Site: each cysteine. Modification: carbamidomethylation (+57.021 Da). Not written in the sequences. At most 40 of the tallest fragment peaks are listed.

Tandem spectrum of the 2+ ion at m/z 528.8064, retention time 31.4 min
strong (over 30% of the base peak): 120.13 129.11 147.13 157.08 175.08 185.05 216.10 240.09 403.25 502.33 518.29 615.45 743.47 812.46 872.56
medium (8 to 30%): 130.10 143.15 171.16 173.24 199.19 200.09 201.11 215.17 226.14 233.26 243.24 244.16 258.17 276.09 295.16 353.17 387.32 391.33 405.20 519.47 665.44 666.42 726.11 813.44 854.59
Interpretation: AIEQLVLDR
Probability correct: 99%
Mods: none; Chemical formula: C46H81N13O15; Calculated mass: 1055.5975 Da; Precursor error: +0.7 ppm; Bonds covered: 6 of 8; Order taken from the database: A1-I2, L7-D8
Fragment assignments: [(157.08, "a2 or y1-18"), (872.56, "y7"), (615.45, "y5"), (185.05, "b2"), (743.47, "y6"), (403.25, "y3"), (502.33, "y4"), (175.08, "y1"), (854.59, "y7-18 or a8")]

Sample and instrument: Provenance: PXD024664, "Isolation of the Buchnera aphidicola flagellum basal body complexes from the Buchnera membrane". This sample is of Buchnera aphidicola str. APS (Acyrthosiphon pisum) origin. Experimental condition: strain: APS (symbiont of Acyrthosiphon pisum); material: Buchnera cells isolated from pea aphids; host: Acyrthosiphon pisum line LSR1, 4th instar. For digestion, trypsin was used. Acquired on Orbitrap Fusion. Low-resolution MS/MS; allow 0.5 m/z on fragment masses.